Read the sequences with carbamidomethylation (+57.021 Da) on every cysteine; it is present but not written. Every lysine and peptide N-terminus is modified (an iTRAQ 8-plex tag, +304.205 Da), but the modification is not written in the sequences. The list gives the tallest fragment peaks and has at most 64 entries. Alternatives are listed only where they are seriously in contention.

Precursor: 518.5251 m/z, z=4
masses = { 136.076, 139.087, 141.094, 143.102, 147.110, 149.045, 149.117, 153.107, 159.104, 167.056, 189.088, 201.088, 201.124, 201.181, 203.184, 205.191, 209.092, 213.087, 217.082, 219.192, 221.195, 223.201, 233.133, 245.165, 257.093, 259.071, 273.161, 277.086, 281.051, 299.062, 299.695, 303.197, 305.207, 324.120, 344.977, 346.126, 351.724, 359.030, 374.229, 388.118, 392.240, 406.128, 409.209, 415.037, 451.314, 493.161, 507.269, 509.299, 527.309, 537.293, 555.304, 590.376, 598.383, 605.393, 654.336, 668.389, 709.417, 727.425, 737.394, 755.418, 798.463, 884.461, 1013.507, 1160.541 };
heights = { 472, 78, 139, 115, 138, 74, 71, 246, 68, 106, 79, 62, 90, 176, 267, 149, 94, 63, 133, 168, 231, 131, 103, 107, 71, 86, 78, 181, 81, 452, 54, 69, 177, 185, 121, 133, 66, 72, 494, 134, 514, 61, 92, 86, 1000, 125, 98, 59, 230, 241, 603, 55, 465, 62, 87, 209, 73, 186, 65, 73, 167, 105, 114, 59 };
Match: SYLSEEM(ox)IAEFK
Estimated confidence: 0.99
Close rivals: none in contention
Molecular formula: C79[13C]14H147N19[15N]2O29S
Calculated mass: 2070.0805 Da
Matched intensity: 53%
Observed mass: 2070.071 Da
Ion assignments:
- y1+, 451.314
- y2+, 598.383
- y2++, 299.695
- y3+, 727.425
- y4+, 798.463
- b1+, 392.240
- b2+, 555.304
- b3+, 668.389
- b4+, 755.418
- b5+, 884.461
- b6+, 1013.507
- b7+, 1160.541
- y3-H2O+, 709.417
- b2-H2O+, 537.293
- a2+, 527.309
- internal SE-CO, 189.088
- internal AE, 201.088
- internal LS, 201.124
- internal SE, 217.082
- internal EM(ox)-H2O, 259.071
- internal EM(ox), 277.086
- internal SEE, 346.126
- internal EEM(ox)-H2O, 388.118
- internal EEM(ox), 406.128
- internal SEEM(ox), 493.161
- imm Y, 136.076

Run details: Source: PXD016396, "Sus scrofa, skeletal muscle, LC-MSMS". Source species: Sus scrofa domesticus. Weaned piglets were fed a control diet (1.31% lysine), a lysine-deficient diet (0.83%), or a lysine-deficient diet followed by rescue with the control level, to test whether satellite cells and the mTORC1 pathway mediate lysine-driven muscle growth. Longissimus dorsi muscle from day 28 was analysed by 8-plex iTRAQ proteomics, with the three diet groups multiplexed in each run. Protease used: trypsin. Spectra were acquired by HCD fragmentation; the instrument was Orbitrap Fusion.